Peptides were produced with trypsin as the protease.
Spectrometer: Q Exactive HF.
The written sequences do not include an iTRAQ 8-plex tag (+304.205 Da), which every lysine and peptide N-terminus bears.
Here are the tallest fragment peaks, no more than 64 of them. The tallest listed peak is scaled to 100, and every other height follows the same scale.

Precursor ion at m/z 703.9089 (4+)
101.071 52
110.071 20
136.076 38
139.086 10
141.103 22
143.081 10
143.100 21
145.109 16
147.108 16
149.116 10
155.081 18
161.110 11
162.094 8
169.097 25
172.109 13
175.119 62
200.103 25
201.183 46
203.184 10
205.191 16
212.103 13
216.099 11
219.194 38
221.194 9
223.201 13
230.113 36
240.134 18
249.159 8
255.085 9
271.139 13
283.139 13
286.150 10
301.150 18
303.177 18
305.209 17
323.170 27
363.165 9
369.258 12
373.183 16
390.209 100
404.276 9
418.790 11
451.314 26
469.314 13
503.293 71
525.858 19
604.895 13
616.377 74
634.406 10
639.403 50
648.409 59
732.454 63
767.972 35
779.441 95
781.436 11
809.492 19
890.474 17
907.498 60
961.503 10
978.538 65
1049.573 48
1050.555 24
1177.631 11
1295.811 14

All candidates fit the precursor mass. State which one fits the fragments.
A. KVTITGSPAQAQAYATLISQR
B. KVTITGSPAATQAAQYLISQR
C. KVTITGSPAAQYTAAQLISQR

Option B. Matched fragment ions of the b and y series: 13 for A, 19 for B and 14 for C.

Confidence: 0.99
Fragment annotation: y1 175.119, y2 303.177, y3 390.209, y4 503.293, y5 616.377, y6 779.441, y7 907.498, y8 978.538, y9 1049.573, y10 1177.631, b1^2 369.258, b2^2 418.790, b3^2 469.314, b4^2 525.858, b6^2 604.895, b7 1295.811, b7^2 648.409, b9^2 732.454, b10^2 767.972, y2-17 286.150, y3-17 373.183, y7-17 890.474, y8-17 961.503, b7-18^2 639.403, b11-18^2 809.492, int(PA-28) 141.103, int(AA) 143.081, int(PA) 169.097, int(QA-28) 172.109, int(QA) 200.103, int(TQ-18) 212.103, int(SQ) 216.099, int(TQ) 230.113, int(PAA) 240.134, int(QAA) 271.139, int(ATQ-18) 283.139, int(ATQ) 301.150, int(AQY) 363.165, immonium Q 101.071, immonium Y 136.076, cleaved tag 305.209